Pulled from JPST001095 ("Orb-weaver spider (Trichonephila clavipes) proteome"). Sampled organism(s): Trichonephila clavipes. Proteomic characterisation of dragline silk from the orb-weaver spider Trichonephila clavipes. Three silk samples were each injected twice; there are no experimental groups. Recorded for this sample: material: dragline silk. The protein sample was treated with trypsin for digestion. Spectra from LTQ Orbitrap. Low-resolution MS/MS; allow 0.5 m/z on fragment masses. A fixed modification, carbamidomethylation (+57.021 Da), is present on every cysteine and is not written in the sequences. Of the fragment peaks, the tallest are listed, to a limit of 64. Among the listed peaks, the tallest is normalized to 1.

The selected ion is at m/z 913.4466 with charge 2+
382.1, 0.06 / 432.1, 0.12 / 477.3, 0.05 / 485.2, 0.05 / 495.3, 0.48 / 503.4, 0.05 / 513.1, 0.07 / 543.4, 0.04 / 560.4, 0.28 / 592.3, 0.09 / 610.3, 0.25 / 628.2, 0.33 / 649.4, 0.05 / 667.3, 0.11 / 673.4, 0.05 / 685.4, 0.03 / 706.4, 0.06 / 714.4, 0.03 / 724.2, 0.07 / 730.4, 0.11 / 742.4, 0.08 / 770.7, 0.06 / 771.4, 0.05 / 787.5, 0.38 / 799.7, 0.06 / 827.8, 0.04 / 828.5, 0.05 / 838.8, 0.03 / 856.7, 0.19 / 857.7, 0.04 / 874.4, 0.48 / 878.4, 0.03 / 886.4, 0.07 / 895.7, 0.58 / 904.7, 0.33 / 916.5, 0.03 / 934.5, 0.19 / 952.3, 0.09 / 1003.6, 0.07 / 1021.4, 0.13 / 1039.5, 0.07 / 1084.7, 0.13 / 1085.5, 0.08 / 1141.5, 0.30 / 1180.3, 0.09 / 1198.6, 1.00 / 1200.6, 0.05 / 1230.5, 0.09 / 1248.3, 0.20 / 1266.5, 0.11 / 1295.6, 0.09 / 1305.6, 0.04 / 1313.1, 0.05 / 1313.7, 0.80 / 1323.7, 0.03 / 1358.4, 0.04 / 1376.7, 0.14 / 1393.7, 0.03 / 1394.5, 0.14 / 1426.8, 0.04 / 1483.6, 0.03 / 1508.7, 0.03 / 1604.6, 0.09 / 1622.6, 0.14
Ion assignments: y5 at 432.1; y6 at 503.4; y7 at 560.4; y8 at 673.4; y9 at 730.4; y10 at 787.5; y11 at 874.4; y13 at 1084.7; y14 at 1141.5; y15 at 1198.6; y16 at 1313.7; y17 at 1426.8; y18 at 1483.6; y21 2+ at 827.8; y22 2+ at 856.7; b8 at 513.1; b9 at 628.2; b10 at 685.4; b13 at 952.3; b14 at 1039.5; b17 at 1266.5; b18 at 1323.7; b19 at 1394.5; b21 at 1508.7; b22 at 1622.6; b7-H2O at 382.1; b8-H2O at 495.3; b9-H2O at 610.3; b10-H2O at 667.3; b11-H2O at 724.2; b13-H2O at 934.5; b14-H2O at 1021.4; b18-H2O at 1305.6; b19-H2O at 1376.7; b22-H2O at 1604.6; y16-H2O or a18 at 1295.6; p-H2O 2+ at 904.7; y13 13C at 1085.5
Sequence: GGGGGGGLN(+0.98)GGPLSGGLGAGGNGK
P(correct): 0.99
Mods: deamidation on N9
Calculated monoisotopic mass: 1824.8715 Da
Error: +3.9 ppm
Cleavages seen: 17 of 23
Source protein: Uncharacterized protein (TNCV_844411, A0A8X7BLG6)
Residues: 106-129
Taxon: Trichonephila clavipes
Precursor neutral mass: 1824.879 Da
Residues the ladder does not order: P12-L13, G23-K24